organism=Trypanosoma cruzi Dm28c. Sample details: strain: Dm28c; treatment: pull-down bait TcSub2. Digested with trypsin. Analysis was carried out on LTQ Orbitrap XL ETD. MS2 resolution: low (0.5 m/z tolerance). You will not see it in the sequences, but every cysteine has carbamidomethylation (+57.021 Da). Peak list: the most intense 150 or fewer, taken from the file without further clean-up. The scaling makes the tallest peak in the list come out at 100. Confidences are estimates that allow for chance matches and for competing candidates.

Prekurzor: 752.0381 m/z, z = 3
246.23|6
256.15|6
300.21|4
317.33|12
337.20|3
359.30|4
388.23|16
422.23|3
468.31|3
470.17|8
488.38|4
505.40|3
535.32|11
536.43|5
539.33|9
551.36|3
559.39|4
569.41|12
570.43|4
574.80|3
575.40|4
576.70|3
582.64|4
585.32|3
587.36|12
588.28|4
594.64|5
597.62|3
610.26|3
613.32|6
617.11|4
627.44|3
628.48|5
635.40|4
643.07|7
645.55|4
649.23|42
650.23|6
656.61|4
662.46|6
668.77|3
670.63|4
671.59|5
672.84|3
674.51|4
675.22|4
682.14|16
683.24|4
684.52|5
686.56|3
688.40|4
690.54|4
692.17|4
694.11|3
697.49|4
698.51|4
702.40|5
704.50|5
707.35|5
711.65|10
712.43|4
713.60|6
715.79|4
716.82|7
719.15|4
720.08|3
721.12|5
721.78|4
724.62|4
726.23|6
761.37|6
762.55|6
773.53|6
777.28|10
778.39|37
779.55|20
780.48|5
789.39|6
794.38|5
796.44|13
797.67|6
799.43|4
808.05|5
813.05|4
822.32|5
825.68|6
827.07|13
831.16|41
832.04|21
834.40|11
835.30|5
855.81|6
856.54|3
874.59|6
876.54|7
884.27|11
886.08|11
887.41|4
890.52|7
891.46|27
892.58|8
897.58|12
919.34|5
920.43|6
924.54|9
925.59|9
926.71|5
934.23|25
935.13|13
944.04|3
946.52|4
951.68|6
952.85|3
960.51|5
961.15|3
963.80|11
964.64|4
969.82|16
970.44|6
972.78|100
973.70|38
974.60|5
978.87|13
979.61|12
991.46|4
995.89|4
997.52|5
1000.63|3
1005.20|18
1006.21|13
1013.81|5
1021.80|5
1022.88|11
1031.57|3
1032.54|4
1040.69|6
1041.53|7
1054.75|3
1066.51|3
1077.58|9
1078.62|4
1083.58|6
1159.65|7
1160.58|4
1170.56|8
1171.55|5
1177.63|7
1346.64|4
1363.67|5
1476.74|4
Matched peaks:
- y(3) +AAR, 317.33
- y(4) +A, 388.23
- y(5) +F, 535.32
- y(6) +N, 649.23
- y(7) +E, 778.39
- y(8) +I, 891.46
- y(9) +W, 1077.58
- y(9)(2+), 539.33
- y(14)(2+), 777.28
- y(15)(2+) +D, 834.40
- y(16)(2+) +V, 884.27
- b(6), 587.36
- b(7) +D, 702.40
- b(8) +S, 789.39
- b(12), 1177.63
- b(13) +W, 1363.67
- b(14) +I, 1476.74
- b(18)(2+), 969.82
- b(19)(2+) +A, 1005.20
- b(5)-H2O, 470.17
- b(17)(2+) or y(17)(2+), 934.23
- b(6) iso1, 588.28
- y(6) iso1, 650.23
- y(7) iso1, 779.55
- y(8) iso1, 892.58
- y(9) iso1, 1078.62
Interpretation: GTDLTVDSTSSLWIENFAAAR, 99%
Modified residues: none | Formula: C98H152N26O35 | Precursor mass error: +0.5 ppm | Cleavages seen: 12 of 20 | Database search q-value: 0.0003 | From protein: Uncharacterized protein (TCDM_01305, V5BUH4) | Order not fixed by the main ion series: G1-T5, T9-L12, A20-R21